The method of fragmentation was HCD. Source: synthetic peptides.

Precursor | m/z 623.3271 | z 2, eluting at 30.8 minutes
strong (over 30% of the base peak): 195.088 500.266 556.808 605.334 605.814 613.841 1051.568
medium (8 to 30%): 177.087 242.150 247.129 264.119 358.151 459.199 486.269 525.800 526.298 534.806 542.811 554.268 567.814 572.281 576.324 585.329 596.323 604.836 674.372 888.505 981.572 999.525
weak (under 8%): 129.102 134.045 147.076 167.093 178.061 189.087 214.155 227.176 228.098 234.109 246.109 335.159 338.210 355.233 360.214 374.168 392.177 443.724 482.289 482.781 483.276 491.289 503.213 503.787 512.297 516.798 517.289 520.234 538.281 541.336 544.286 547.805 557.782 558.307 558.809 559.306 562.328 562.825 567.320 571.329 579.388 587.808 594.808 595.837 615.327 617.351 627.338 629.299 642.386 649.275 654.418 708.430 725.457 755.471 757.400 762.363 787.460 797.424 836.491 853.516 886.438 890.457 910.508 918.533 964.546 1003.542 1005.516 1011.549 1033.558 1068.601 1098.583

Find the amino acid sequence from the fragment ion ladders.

The precursor is at m/z 623.3271, its charge is 2+, and its neutral mass is 1244.640 Da.

y series, reading in from the C-terminus, initial value water plus a proton (19.018):
y1 134.045: +115.027 = D
y2 247.129: +113.084 = L/I
y3 360.214: +113.085 = L/I
y5 617.351: +257.137 = possibly E + K, or R + T
y6 674.372: +57.021 = G
y7 787.460: +113.088 = L/I
y8 888.505: +101.045 = T
y9 1051.568: +163.063 = Y
Interval from the last y ion to the full peptide (MH+): 194.08 = possibly G + H

Stepping through the b ions from the N-terminus, beginning from a proton (1.007):
b2 195.088: +194.081 = possibly G + H
b3 358.151: +163.063 = Y
b4 459.199: +101.048 = T
b5 572.281: +113.082 = L/I
b6 629.299: +57.018 = G
b7 757.400: +128.101 = K
b8 886.438: +129.038 = E
b9 999.525: +113.087 = L/I
Subtract the last b ion from the whole peptide (MH+, less water): 228.11 = possibly D + L/I, or E + V, or M + P

Reading, N- to C-terminus: {194.081}YTLGKELLD (unresolved stretches are given as masses). Any L could be I.

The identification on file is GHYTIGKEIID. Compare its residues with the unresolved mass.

194.081 = GH (calculated 194.080)
Calculated mass 1244.640 Da; observed 1244.640 Da.

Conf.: almost certain
Fragment ions:
134.05,y1
247.13,y2
360.21,y3
617.35,y5
674.37,y6
787.46,y7
888.51,y8
1051.57,y9
195.09,b2
358.15,b3
459.20,b4
572.28,b5
629.30,b6
757.40,b7
886.44,b8
443.72,b8^2
999.53,b9
500.27,b9^2
556.81,b10^2
1033.56,y9-H2O
554.27,b5-H2O
547.81,b10-H2O^2
167.09,a2
544.29,a5